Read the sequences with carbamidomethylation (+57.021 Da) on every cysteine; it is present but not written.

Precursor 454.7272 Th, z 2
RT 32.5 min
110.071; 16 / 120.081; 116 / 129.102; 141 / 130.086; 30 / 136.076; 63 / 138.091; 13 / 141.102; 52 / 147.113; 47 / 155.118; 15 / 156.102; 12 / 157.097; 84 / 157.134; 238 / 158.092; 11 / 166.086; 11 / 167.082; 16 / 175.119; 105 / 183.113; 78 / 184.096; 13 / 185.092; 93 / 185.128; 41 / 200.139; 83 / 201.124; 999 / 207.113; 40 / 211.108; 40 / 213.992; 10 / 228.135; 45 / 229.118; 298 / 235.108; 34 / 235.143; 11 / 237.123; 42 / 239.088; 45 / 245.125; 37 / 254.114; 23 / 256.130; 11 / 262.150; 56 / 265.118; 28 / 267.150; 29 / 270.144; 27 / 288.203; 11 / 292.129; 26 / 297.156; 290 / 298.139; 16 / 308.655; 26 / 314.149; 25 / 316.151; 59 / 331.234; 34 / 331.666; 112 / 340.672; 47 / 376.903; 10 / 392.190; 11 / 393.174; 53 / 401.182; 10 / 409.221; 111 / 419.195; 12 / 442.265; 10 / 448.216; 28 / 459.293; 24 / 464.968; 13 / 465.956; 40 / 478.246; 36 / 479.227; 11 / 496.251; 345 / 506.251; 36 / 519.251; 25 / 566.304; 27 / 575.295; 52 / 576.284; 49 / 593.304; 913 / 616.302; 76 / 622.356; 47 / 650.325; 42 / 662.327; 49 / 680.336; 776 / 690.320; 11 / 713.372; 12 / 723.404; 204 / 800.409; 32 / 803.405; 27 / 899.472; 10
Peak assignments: 175.12 = y1 +R; 262.15 = y2 +S; 409.22 = y3 +F; 496.25 = y4 +S; 593.30 = y5 +P; 297.16 = y5++; 680.34 = y6 +S; 340.67 = y6++; 229.12 = b2 +N(+0.98)L; 316.15 = b3 +S; 158.09 = y1-NH3; 245.13 = y2-NH3; 392.19 = y3-NH3; 478.25 = y4-H2O; 479.23 = y4-NH3; 575.30 = y5-H2O; 662.33 = y6-H2O; 331.67 = y6-H2O++; 211.11 = b2-H2O; 298.14 = b3-H2O; 201.12 = a2; 157.10 = int(SP-CO); 167.08 = int(SP-H2O); 185.09 = int(SP); 207.11 = int(SF-CO); 235.11 = int(SF); 419.20 = int(SPSF); 120.08 = Imm-F
Putative IDs: {"N(+0.98)LSPSFSR": "99%"}
Formula: C39H61N11O14
Calculated mass: 907.4399 Da
Intensity explained: 70%
Cleavages seen: 6 of 7
Protein's organism: Homo sapiens
Order not shown by the fragments: N1-L2

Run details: Organism of origin: Homo sapiens. Digestion protease: trypsin. Fragmentation method: HCD.